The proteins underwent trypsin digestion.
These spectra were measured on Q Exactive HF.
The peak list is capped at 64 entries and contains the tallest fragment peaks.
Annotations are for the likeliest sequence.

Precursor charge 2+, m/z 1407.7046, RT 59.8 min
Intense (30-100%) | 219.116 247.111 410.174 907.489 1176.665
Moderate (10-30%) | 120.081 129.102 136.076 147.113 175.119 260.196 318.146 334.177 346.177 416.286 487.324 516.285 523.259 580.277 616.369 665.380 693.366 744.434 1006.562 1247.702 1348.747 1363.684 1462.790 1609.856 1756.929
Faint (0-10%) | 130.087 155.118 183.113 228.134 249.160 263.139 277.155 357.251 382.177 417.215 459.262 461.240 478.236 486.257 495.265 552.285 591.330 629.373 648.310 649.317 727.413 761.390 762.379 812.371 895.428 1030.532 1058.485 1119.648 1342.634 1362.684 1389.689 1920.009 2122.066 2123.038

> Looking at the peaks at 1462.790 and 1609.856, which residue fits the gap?
Difference 147.066, in line with phenylalanine (F) (residue mass 147.068).

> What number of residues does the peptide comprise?
25 residues long.

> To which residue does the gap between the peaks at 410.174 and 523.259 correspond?
Spacing 113.085 -> leucine or isoleucine (L/I), residue mass 113.084.

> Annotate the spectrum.
147.113 y1 | 260.196 y2 | 416.286 y4 | 487.324 y5 | 616.369 y6 | 744.434 y7 | 907.489 y8 | 1006.562 y9 | 1119.648 y10 | 1176.665 y11 | 1247.702 y12 | 1348.747 y13 | 1462.790 y14 | 1609.856 y15 | 1756.929 y16 | 1920.009 y17 | 2122.066 y19 | 247.111 b2 | 410.174 b3 | 523.259 b4 | 580.277 b5 | 693.366 b6 | 895.428 b8 | 1058.485 b9 | 129.102 y1-H2O | 130.087 y1-NH3 | 183.113 b2-CH4SO | 346.177 b3-CH4SO | 459.262 b4-CH4SO | 516.285 b5-CH4SO | 762.379 b7-H2O | 219.116 a2 | 382.177 a3 | 495.265 a4 | 552.285 a5 | 228.134 AGV internal | 249.160 YL-CO internal | 263.139 VY internal | 277.155 YL internal | 334.177 YLG internal | 120.081 Imm-F | 136.076 Imm-Y

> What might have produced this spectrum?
{"M[Oxidation]VYLGLSDYFFNTAGLVYQEAGVLK": "99%"}